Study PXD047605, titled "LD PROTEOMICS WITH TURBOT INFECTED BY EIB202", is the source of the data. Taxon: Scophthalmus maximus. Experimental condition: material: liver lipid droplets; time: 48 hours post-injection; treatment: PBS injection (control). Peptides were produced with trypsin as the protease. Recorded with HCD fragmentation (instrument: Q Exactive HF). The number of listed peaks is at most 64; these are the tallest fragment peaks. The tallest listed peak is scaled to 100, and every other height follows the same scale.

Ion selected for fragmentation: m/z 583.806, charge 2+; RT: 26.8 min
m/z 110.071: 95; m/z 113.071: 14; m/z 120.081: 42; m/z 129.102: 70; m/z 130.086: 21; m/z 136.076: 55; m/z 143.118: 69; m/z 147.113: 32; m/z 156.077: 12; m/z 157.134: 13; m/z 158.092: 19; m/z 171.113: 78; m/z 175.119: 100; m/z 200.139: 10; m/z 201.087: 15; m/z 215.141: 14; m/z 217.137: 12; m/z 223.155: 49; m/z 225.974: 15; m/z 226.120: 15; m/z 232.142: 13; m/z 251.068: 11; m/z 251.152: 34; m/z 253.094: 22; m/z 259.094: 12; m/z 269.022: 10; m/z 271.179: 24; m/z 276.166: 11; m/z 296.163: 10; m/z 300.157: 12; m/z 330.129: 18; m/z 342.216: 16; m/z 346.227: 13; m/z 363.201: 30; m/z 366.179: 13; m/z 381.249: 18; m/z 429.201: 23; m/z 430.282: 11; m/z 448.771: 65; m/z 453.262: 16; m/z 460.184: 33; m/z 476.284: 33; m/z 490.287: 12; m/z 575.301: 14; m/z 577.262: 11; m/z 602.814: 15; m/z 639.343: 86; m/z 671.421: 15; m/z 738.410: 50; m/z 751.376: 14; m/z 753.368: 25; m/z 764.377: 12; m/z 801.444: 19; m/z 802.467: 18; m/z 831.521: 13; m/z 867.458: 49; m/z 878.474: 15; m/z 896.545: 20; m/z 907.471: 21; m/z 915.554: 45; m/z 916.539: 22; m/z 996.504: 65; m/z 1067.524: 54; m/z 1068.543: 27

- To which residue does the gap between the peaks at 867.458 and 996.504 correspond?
  A residue mass of 129.043, that of glutamate (E), matches the observed gap of 129.046.

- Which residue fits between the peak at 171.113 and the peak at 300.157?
  The gap equals 129.044 and corresponds to glutamate (E), which has a residue mass of 129.043.

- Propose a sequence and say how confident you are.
  VAEEVYLSTR
Posterior probability: 99%
Other contenders: none

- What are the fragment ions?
  y1 (175.119), y2 (276.166), y3 (363.201), y4 (476.284), y5 (639.343), y6 (738.410), y7 (867.458), y8 (996.504), y9 (1067.524), b2 (171.113), b3 (300.157), b4 (429.201), y1-NH3 (158.092), a2 (143.118), parent-NH3²⁺ (575.301), int. AE (201.087), int. EE (259.094), int. AEE (330.129), immonium Y (136.076)